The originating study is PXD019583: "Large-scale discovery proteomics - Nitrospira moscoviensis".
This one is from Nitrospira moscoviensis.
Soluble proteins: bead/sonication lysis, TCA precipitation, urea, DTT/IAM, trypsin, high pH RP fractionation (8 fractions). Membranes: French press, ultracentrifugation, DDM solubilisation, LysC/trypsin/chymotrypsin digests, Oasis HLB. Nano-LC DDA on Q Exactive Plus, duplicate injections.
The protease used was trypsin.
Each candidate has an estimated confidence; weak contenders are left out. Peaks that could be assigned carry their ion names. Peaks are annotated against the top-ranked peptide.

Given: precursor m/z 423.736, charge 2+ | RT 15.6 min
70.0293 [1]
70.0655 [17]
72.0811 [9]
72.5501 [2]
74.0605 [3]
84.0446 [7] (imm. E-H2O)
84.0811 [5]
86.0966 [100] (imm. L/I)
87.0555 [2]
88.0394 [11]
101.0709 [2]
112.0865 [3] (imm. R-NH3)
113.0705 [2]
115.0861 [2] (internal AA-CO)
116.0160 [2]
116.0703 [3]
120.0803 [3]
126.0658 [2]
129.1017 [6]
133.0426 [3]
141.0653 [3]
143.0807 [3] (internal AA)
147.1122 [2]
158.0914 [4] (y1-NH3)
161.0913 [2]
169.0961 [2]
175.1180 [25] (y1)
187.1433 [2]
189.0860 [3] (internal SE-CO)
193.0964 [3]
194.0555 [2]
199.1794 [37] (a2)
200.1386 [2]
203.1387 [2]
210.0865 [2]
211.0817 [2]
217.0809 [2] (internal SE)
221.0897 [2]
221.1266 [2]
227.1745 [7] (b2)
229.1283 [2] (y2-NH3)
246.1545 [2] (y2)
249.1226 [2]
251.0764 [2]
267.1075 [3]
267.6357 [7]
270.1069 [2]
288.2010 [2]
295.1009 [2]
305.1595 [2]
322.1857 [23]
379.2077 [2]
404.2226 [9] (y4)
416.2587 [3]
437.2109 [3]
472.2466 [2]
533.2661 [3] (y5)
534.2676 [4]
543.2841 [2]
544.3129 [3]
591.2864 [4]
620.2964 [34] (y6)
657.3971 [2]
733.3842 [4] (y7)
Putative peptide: LLSESAAR [firm, 99%]
Modifications: none
Chemical formula: C35H63N11O13
Calculated mass: 845.4607 Da
Backbone bonds with an ion: 6 of 7
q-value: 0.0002
Source protein: Endonuclease MutS2 (mutS, A0A0K2GA17)
Location: 414-421
Precursor neutral mass: 845.457 Da
Stretches of unproven order: S5-A6